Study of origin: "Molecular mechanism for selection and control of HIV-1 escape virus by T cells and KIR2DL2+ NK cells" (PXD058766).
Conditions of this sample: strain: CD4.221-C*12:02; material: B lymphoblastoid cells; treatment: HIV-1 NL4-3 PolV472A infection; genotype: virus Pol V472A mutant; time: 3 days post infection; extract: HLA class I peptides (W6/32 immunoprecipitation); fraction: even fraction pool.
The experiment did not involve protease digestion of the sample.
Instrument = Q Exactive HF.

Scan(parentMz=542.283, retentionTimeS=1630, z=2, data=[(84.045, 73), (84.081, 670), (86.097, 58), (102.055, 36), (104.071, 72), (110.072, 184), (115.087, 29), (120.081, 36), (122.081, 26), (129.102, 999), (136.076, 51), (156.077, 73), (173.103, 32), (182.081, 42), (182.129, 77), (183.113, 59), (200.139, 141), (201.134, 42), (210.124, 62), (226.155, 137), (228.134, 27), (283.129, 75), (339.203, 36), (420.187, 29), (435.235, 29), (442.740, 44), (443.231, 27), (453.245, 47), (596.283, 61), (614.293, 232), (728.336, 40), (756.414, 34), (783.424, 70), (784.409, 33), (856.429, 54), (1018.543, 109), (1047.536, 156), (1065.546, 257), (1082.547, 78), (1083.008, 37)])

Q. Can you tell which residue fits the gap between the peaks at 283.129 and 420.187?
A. Subtraction gives 137.058, which matches the residue mass of histidine (H) (137.059).

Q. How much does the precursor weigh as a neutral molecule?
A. Evaluating 2 × (m/z − 1.00728) gives 1082.551 Da.

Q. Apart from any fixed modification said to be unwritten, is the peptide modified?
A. No, none.

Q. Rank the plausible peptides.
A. QVKNPPHTY
Probability correct: 99%
Runners-up: -

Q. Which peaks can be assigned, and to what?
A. 182.081 y1, 283.129 y2, 420.187 y3, 614.293 y5, 728.336 y6, 856.429 y7, 228.134 b2, 596.283 y5-H2O, 210.124 b2-H2O, 339.203 b3-NH3, 453.245 b4-NH3, 783.424 b7-H2O, 784.409 b7-NH3, 442.740 b8-H2O++, 443.231 b8-NH3++, 200.139 a2, 84.045 Q-NH3 immonium, 84.081 K-NH3 immonium, 110.072 H immonium, 136.076 Y immonium

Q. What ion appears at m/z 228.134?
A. You are looking at b2 at m/z 228.134, which corresponds to the first 2 residues (QV), charge 1+.

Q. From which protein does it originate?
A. Formin-like protein 3 (FMNL3, Q8IVF7, Homo sapiens), residues 74 to 82; number of other genes with the same peptide: 1.

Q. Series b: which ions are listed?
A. b2.